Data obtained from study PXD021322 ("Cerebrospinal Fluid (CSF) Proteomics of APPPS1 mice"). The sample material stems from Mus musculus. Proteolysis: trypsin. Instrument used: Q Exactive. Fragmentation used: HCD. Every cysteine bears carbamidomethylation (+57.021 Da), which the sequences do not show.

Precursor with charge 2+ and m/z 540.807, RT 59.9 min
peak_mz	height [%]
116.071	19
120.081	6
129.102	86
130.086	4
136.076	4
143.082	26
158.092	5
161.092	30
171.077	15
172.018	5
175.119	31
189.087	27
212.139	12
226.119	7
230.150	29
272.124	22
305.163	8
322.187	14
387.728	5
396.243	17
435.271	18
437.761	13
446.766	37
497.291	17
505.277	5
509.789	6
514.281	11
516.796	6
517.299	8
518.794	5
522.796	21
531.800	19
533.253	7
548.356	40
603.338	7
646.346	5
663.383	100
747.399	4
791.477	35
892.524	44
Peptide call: STTKDLLFR
Probability correct: 0.99
Modified residues: none; Chemical formula: C48H81N13O15; Explained intensity: 71%; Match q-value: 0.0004; Taxon: Mus musculus; Order taken from the database: none
Fragment annotation:
- 175.119: y1
- 322.187: y2
- 435.271: y3
- 548.356: y4
- 663.383: y5
- 791.477: y6
- 396.243: y6 2+
- 892.524: y7
- 446.766: y7 2+
- 497.291: y8 2+
- 189.087: b2
- 533.253: b5
- 646.346: b6
- 158.092: y1-NH3
- 305.163: y2-NH3
- 387.728: y6-NH3 2+
- 437.761: y7-H2O 2+
- 171.077: b2-H2O
- 272.124: b3-H2O
- 161.092: a2
- 531.800: prec-H2O 2+
- 212.139: internal-TK-H2O
- 230.150: internal-TK
- 120.081: F immonium